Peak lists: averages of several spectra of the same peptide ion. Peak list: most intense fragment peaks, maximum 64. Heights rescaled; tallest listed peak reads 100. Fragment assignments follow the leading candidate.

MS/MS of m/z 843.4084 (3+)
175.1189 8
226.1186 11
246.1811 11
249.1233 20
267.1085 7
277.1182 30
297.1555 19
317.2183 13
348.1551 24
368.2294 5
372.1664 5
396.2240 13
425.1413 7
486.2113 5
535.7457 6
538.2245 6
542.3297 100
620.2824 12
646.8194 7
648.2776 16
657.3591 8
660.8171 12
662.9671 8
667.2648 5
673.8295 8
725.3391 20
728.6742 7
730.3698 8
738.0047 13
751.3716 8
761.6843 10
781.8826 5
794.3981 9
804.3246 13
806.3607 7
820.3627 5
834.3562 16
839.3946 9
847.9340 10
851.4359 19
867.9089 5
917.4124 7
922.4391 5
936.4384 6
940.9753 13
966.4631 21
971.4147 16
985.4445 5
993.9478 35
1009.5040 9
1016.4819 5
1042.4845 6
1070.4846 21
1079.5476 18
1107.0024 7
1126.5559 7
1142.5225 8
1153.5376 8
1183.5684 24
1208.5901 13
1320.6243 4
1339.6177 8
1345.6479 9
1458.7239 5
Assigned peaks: 246.1811 y(2); 317.2183 y(3); 542.3297 y(5); 657.3591 y(6); 851.4359 y(8); 966.4631 y(9); 1079.5476 y(10); 1208.5901 y(11); 1345.6479 y(12); 1458.7239 y(13); 847.9340 y(15)++; 940.9753 y(16)++; 1009.5040 y(17)++; 1126.5559 y(19)++; 751.3716 y(19)+++; 277.1182 b(2); 348.1551 b(3); 648.2776 b(5); 834.3562 b(6); 971.4147 b(7); 486.2113 b(7)++; 1070.4846 b(8); 535.7457 b(8)++; 1183.5684 b(9); 1320.6243 b(10); 660.8171 b(10)++; 725.3391 b(11)++; 781.8826 b(12)++; 839.3946 b(13)++; 867.9089 b(14)++; 936.4384 b(15)++; 993.9478 b(16)++; 249.1233 a(2); 620.2824 a(5); 806.3607 a(6); 1042.4845 a(8); 226.1186 internal-PQ; 267.1085 internal-HE; 297.1555 internal-PQA; 372.1664 internal-AYH; 396.2240 internal-PQAV; 425.1413 internal-DGHD
Top hit: FEAYHWHVIHEIDGHDPQAVK, 99%
Molecular formula: C117H162N32O32
Monoisotopic mass: 2527.2033 Da
Bond coverage: 17 of 20
Protein match: Transketolase 2 (tktB, P33570)
Taxon: Escherichia coli
Order not fixed by the main ion series: F1-E2, P17-Q18, V20-K21

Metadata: The biological material was derived from Escherichia coli. The experiment used HCD for fragmentation.